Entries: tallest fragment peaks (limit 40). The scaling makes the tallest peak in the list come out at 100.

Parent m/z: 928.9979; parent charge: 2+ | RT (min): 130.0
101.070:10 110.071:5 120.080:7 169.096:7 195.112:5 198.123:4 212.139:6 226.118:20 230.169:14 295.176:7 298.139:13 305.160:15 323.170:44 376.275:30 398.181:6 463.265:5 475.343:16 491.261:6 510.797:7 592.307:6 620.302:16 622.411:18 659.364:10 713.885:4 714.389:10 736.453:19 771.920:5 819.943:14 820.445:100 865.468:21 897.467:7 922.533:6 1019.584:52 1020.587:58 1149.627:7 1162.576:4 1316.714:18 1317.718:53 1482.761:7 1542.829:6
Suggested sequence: FAPPQPAEPWNFVK(tmt)
Confidence: high, 99%
Not ruled out: none close
Modified residues: a TMT 6/10/11-plex tag on K14
Matched intensity: 53%
Neutral mass: 1855.981 Da
Peak labels:
376.275: y1
475.343: y2
622.411: y3
736.453: y4
922.533: y5
1019.584: y6
1316.714: y9
819.943: y12^2
713.885: y10-H2O^2
298.139: int PAE
323.170: int PPQ
398.181: int PWN
491.261: int PPQPA
620.302: int PPQPAE
101.070: immonium Q
120.080: immonium F
230.169: tag ion
1020.587: y6 isotope

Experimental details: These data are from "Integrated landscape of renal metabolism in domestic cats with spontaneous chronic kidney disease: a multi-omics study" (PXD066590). The sample was sourced from Felis catus. Sample details: material: kidney cortex. The protease here was trypsin. Acquired on Orbitrap Fusion Lumos.